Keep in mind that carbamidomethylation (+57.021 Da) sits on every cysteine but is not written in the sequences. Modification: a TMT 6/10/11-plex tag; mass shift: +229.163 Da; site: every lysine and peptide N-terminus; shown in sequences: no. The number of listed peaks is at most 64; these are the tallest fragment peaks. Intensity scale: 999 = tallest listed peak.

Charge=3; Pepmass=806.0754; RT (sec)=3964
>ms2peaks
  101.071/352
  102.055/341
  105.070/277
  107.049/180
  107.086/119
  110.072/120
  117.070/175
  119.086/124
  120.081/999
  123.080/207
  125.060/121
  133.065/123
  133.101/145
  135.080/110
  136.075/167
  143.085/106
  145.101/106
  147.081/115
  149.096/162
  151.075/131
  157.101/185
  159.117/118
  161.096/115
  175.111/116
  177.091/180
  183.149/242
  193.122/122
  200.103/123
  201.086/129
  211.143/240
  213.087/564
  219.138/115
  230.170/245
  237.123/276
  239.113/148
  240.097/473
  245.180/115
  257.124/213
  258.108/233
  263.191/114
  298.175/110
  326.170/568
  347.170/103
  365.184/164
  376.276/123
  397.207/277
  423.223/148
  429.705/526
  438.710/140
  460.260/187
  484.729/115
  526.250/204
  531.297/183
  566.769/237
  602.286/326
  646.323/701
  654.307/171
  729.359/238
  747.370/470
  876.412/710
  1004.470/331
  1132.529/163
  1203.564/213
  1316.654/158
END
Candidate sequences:
1. TEADTEQQALPLPDLAEQFA (prob. 0.99)
Modified residues: only the fixed ones | Formula: C103[13C]4H167N24[15N]O38 | Calculated monoisotopic mass: 2415.2008 Da | Matched intensity: 49% | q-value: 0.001 | Termini: one end was not made by the enzyme
Interpreted peaks:
237.12 → y(2)
365.18 → y(3)
460.26 → b(2)
531.30 → b(3)
646.32 → b(4)
747.37 → b(5)
876.41 → b(6)
1004.47 → b(7)
1132.53 → b(8)
1203.56 → b(9)
1316.65 → b(10)
347.17 → y(3)-H2O
729.36 → b(5)-H2O
326.17 → internal LPD
397.21 → internal PDLA
423.22 → internal PLPD
526.25 → internal PDLAE
654.31 → internal PDLAEQ
101.07 → Imm-Q
102.06 → Imm-E
120.08 → Imm-F
230.17 → tag ion

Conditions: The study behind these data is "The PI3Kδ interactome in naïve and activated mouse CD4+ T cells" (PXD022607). Sample organism: Mus musculus. Sample conditions: material: CD4+ T cell blasts; extract: streptavidin affinity purification; mixed: p110δ-AviTag vs control pull-down, unstimulated vs TCR-stimulated. Digestion enzyme: trypsin. Instrument used: Q Exactive Plus. Fragmentation used: HCD.